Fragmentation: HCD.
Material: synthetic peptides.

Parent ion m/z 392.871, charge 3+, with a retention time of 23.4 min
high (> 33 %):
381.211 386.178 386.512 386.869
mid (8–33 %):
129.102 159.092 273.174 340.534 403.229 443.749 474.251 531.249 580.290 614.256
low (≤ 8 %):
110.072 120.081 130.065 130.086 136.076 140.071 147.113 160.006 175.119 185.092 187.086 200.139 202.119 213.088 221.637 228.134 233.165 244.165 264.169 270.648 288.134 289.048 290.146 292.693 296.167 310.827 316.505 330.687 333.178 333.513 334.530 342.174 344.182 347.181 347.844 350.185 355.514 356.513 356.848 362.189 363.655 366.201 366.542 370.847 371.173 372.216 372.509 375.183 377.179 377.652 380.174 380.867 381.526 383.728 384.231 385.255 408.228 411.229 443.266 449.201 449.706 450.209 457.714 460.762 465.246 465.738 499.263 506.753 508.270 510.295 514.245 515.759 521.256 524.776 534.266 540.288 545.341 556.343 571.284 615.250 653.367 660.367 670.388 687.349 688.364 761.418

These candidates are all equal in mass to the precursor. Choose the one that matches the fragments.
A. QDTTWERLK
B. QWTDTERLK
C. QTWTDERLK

C
Per candidate, the matched b and y ions number 5 for A, 7 for B and 9 for C.

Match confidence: 99%
Annotation: parent-18^3 (386.869); y6^2 (381.211); y4^2 (273.174); y7^2 (474.251); y1-18 (129.102); imm(W) (159.092); b5-18 (614.256); y7-17^2 (465.738); y5^2 (330.687); y4-18^2 (264.169); y8^2 (524.776); b2-17 (213.088); y5 (660.367); y7^3 (316.505); y8^3 (350.185); y1 (147.113); y6 (761.418); y4 (545.341); b7-18^2 (450.209); internal TW (288.134); y1-17 (130.086); y3-17^2 (200.139); y7-18^2 (465.246); a2 (202.119)